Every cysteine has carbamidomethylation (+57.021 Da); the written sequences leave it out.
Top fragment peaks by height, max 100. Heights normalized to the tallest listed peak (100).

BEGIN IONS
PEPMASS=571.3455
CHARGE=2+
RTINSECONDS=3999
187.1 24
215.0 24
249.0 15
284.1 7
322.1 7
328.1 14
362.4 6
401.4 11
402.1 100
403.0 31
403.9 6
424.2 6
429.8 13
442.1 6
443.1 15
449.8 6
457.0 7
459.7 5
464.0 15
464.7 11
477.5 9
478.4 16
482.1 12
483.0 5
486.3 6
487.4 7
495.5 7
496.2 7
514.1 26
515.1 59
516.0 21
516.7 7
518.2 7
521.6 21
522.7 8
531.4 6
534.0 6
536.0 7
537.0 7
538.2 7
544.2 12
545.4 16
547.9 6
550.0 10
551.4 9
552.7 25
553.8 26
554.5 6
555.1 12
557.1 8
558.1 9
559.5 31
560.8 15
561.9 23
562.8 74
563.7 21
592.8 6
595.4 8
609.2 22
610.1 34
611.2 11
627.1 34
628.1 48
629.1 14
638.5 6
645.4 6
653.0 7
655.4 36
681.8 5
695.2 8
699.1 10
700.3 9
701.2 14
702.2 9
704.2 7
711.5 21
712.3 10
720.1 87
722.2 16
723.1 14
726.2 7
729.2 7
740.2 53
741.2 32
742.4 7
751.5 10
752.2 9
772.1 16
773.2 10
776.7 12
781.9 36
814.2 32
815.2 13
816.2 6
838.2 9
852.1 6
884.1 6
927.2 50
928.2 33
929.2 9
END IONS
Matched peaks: y4 = 402.1, y5 +I = 515.1, y6 +L = 628.1, y7 +A = 699.1, y8 +D = 814.2, y9 +L = 927.2, b2 +TL = 215.0, b3 +L = 328.1, b4 +D = 443.1, b5 +A = 514.1, b6 +L = 627.1, b7 +I = 740.2, b6-H2O = 609.2, b7-H2O = 722.2, y4+i = 403.0, y5+i = 516.0, y6+i = 629.1, b7+i = 741.2, y8+i = 815.2, y9+i = 928.2
First choice: TLLDALIPASK
Estimated confidence: near certain, 99%
Modified residues: none | Molecular formula: C52H92N12O16 | Monoisotopic mass: 1140.6754 Da | Precursor error: +0.9 ppm | Explained intensity: 38% | Cleavages seen: 6 of 10 | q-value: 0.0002 | Precursor neutral mass: 1140.676 Da

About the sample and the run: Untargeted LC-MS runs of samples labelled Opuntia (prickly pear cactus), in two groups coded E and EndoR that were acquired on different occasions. For digestion, trypsin was used. The method of fragmentation was CID. Fragments were measured at unit resolution, so match them within 0.5 m/z.